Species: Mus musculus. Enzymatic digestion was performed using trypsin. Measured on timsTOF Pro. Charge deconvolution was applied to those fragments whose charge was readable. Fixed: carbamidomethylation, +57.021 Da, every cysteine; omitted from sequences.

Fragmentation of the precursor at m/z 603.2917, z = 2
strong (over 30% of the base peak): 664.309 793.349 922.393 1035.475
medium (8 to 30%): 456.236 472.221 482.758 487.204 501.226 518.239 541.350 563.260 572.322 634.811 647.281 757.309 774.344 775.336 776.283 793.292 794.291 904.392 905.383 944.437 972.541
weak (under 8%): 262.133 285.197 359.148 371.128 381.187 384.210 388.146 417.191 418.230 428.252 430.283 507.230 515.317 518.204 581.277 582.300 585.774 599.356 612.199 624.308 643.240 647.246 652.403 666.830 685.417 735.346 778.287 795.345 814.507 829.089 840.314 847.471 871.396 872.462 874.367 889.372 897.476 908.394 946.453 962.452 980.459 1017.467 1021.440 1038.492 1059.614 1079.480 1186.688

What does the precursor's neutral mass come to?
Mass (neutral) 1204.569 Da, computed as (m/z − 1.00728) × 2.

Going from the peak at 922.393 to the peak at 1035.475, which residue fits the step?
For a gap of 113.082, the match is leucine or isoleucine (L/I), with residue mass 113.084.

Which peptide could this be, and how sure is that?
GLLEEMRDDK [confident]

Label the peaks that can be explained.
- 417.191: internal EMR
- 518.204: internal MRDD
- 518.239: y8++
- 647.281: y5-NH3
- 664.309: y5
- 775.336: y6-H2O
- 793.349: y6
- 904.392: y7-H2O
- 922.393: y7
- 944.437: b8
- 1017.467: y8-H2O
- 1035.475: y8